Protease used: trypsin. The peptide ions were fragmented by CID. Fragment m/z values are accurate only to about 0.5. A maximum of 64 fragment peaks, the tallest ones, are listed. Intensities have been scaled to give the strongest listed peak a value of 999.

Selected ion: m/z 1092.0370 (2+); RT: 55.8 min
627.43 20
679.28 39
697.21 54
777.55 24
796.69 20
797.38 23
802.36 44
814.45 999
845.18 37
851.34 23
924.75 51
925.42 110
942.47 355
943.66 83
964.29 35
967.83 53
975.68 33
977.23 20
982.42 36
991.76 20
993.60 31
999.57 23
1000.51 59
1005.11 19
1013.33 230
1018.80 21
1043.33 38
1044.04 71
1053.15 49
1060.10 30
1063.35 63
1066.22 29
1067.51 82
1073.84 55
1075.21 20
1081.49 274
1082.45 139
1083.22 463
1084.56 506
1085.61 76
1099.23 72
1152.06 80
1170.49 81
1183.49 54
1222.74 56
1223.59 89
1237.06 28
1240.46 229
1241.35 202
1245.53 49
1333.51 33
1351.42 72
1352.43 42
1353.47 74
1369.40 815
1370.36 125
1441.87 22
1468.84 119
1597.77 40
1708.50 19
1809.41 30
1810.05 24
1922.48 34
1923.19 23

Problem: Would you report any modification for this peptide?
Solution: None.

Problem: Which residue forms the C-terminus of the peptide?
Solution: K = lysine.

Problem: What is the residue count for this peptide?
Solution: 20 residues in total.

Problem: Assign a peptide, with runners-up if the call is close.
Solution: TFSSYEDLGVAAQPQNTLNK
How sure: 0.99
Competing matches: n/a

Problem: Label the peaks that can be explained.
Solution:
814.45: y7
942.47: y8
1013.33: y9
1084.56: y10
1183.49: y11
1240.46: y12
1468.84: y14
1597.77: y15
1000.51: b9
1170.49: b11
1369.40: b13
797.38: y7-NH3
1067.51: y10-NH3
1222.74: y12-H2O
697.21: b6-H2O
982.42: b9-H2O
1081.49: b10-H2O
802.36: a7
925.42: b8-H2O or y8-NH3
1223.59: b12-H2O or y12-NH3
1083.22: precursor-H2O^2+
943.66: y8 M+1
1082.45: b10-H2O M+1
1085.61: y10 M+1
1241.35: y12 M+1
1370.36: b13 M+1

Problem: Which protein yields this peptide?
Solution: Uncharacterized protein (SAMN02745229_03708, A0A1M6EC77, Butyrivibrio fibrisolvens), residues 207 to 226.

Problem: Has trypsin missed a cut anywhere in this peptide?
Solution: No, none.